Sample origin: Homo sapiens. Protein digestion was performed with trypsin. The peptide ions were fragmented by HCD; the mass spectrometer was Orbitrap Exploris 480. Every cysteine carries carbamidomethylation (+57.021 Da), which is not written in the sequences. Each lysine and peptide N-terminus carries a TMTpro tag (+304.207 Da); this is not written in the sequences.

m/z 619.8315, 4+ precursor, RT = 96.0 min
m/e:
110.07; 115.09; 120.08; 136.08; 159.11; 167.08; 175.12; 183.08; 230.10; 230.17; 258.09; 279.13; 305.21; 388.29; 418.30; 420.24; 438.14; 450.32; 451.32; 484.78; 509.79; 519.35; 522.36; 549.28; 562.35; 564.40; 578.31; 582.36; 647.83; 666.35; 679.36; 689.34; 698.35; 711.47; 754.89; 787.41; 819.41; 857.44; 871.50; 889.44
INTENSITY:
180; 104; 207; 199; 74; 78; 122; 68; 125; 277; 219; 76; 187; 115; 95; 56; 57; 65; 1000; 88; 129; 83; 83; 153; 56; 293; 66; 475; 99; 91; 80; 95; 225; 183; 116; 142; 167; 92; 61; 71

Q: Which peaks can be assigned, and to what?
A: 305.21 is cleaved tag | 451.32 is y(1) | 509.79 is b(6)(2+) | 519.35 is b(2) | 582.36 is y(2) | 647.83 is b(8)(2+) | 689.34 is b(9)-18(2+) | 698.35 is b(9)(2+) | 754.89 is b(10)(2+) | 819.41 is b(11)(2+) | 889.44 is b(13)-18(2+)

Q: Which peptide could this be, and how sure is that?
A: {"TIRPMDM(+15.99)ETIEASVMK": "fairly high"}

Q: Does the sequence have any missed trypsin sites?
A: No missed cleavages.

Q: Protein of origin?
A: Pyruvate dehydrogenase E1 component subunit beta, mitochondrial (PDHB, P11177), residues 270 to 285.

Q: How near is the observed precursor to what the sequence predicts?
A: Error -2.6 ppm vs. calculated m/z 619.8331.